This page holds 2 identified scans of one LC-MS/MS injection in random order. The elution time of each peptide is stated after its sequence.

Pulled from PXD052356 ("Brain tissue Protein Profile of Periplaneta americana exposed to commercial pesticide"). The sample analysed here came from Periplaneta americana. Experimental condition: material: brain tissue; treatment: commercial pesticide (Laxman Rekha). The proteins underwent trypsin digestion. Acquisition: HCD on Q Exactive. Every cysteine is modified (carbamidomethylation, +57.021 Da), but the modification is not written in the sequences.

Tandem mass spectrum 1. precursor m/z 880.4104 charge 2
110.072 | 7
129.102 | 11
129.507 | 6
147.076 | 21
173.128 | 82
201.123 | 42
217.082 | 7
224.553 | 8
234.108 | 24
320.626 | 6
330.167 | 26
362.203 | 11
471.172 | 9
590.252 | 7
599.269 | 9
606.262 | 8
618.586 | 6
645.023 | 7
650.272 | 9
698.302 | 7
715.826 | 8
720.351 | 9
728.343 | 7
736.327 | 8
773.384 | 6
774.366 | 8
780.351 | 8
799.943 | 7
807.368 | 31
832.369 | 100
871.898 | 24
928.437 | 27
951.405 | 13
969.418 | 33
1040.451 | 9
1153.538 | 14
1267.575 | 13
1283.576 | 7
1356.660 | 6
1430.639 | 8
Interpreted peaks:
y1 147.076
y2 234.108
y3 362.203
y5 606.262
y7 832.369
y8 969.418
y9 1040.451
y10 1153.538
y11 1267.575
y12 1430.639
y12^2 715.826
y13^2 780.351
b2 201.123
b3 330.167
b6 720.351
b8 928.437
b11 1283.576
b14^2 807.368
y2-NH3 217.082
y8-H2O 951.405
b5-NH3 590.252
b7-H2O 773.384
b7-NH3 774.366
a2 173.128
p-NH3^2 871.898
int. PEED 471.172
imm H 110.072
First choice: SIEYNLAHPEEDKSQ - very high
RT: 20.2 min

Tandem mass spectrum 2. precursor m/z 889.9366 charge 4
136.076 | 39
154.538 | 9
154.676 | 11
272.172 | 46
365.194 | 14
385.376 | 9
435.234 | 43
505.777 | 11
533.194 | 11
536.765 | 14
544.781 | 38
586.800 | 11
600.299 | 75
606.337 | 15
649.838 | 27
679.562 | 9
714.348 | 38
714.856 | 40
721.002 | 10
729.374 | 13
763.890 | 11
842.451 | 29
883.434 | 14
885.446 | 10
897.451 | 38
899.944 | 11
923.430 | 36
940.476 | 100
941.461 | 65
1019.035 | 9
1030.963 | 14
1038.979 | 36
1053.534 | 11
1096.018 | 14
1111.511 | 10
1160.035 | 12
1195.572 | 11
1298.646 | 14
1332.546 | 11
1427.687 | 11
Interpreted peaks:
y2 272.172
y3 435.234
y4 606.337
y6 883.434
y7 940.476
y8 1053.534
b3 365.194
b6 729.374
b7 842.451
b10^2 600.299
b11 1298.646
b11^2 649.838
b12 1427.687
b12^2 714.348
b13^2 763.890
b16^2 899.944
b18^2 1038.979
b20^2 1160.035
b21^2 1195.572
y7-NH3 923.430
p-H2O^4 885.446
imm Y 136.076
b12^2 isotope 714.856
First choice: VHQHNILNDQVEVGNTYDIEANIGNYK[Carbamyl]YPR - high
RT: 37.0 min